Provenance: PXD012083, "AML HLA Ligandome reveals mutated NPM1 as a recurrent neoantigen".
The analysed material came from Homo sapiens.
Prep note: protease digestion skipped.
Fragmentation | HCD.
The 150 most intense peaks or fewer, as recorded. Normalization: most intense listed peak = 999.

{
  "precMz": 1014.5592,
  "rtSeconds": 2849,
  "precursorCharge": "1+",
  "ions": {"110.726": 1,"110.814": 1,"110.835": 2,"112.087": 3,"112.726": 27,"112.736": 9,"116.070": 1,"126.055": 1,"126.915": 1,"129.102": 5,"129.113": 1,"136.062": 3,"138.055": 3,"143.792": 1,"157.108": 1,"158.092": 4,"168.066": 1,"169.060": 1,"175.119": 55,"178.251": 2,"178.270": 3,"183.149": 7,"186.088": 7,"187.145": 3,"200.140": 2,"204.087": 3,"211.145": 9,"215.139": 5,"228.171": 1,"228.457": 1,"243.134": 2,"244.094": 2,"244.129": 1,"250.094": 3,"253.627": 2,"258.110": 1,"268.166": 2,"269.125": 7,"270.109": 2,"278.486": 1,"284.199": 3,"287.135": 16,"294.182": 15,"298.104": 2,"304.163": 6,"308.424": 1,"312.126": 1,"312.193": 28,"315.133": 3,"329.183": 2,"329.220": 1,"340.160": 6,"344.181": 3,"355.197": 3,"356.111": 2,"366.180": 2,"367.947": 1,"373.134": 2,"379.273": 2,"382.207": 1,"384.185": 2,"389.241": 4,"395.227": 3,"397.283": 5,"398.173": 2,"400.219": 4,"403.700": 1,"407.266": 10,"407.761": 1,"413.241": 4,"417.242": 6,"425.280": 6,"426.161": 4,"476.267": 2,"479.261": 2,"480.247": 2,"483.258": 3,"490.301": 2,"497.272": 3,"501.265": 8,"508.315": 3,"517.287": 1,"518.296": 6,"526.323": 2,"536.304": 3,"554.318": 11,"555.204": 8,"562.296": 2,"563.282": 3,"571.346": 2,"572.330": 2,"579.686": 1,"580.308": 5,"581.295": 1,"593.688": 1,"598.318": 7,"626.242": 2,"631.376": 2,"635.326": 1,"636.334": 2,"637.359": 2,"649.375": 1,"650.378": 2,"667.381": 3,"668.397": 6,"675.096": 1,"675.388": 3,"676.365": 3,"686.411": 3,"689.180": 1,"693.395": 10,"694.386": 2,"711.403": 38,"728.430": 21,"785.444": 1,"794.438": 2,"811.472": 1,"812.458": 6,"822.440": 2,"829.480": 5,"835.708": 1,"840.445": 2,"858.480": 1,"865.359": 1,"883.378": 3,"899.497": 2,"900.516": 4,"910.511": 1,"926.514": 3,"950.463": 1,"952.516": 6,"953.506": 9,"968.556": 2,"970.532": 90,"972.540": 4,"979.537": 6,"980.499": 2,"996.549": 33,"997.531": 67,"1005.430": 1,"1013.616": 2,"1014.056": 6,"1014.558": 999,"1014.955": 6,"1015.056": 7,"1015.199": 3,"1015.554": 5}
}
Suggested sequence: NATPLTIER (99%)
Mods: none | Monoisotopic mass: 1013.5506 Da | Matched intensity: 78% | Cleavages seen: 8 of 8 | Precursor neutral mass: 1013.552 Da
Fragment ions: R-NH3 immonium at 112.087; R immonium at 129.113; y1-H2O+ at 157.108; a2+ at 158.092; y1+ at 175.119; PL-CO internal at 183.149; b2+ at 186.088; LT-CO internal at 187.145; PL internal at 211.145; LT internal at 215.139; IE internal at 243.134; b3+ at 287.135; TPL-H2O internal at 294.182; y2+ at 304.163; TPL internal at 312.193; TIE internal at 344.181; b4-H2O+ at 366.180; b4+ at 384.185; TPLT internal at 413.241; y3+ at 417.242; b5-H2O+ at 479.261; b5-NH3+ at 480.247; b5+ at 497.272; y4-NH3+ at 501.265; y4+ at 518.296; PLTIE internal at 554.318; b6-H2O+ at 580.308; b6-NH3+ at 581.295; b6+ at 598.318; y5+ at 631.376; b7-H2O+ at 693.395; b7-NH3+ at 694.386; b7+ at 711.403; y6+ at 728.430; y7-H2O+ at 811.472; y7-NH3+ at 812.458; b8-H2O+ at 822.440; y7+ at 829.480; b8+ at 840.445; y8+ at 900.516; precursor-H2O+ at 996.549; precursor-NH3+ at 997.531; precursor+ at 1014.558